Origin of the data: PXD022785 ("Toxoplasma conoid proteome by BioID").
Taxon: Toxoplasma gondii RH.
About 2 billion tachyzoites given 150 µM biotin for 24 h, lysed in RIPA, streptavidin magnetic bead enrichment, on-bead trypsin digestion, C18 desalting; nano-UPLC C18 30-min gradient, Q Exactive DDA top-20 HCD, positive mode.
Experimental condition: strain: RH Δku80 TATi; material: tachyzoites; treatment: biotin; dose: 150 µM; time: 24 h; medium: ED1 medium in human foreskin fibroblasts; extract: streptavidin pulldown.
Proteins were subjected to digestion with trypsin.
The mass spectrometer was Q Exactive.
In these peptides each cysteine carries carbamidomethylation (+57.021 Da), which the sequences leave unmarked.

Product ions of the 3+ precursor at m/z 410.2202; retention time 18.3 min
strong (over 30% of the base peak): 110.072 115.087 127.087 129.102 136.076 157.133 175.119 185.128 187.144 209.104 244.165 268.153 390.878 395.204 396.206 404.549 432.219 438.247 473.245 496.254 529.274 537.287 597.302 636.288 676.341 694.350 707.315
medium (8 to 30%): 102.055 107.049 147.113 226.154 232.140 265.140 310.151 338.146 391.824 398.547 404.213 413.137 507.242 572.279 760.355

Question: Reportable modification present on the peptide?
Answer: The answer is no.

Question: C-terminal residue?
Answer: Arginine (R)

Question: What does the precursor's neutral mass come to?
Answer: 1227.639 Da. Working: subtract the proton mass 1.00728 from the m/z, then multiply by 3.

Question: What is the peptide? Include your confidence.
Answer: KTHAPPTTYGR
ID confidence: 99%

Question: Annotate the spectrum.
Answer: 694.35 (y(6)) | 496.25 (y(4)) | 136.08 (imm Y) | 396.21 (y(7)^2) | 175.12 (y(1)) | 438.25 (b(4)) | 395.20 (y(3)) | 597.30 (y(5)) | 110.07 (imm H) | 268.15 (b(5)^2) | 676.34 (y(6)-H2O) | 209.10 (internal-HA) | 232.14 (y(2)) | 404.21 (p-H2O^3) | 310.15 (internal-THA)

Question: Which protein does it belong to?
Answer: RNA recognition motif-containing protein (BN1205_046310, B9PUF4), residues 262 to 272.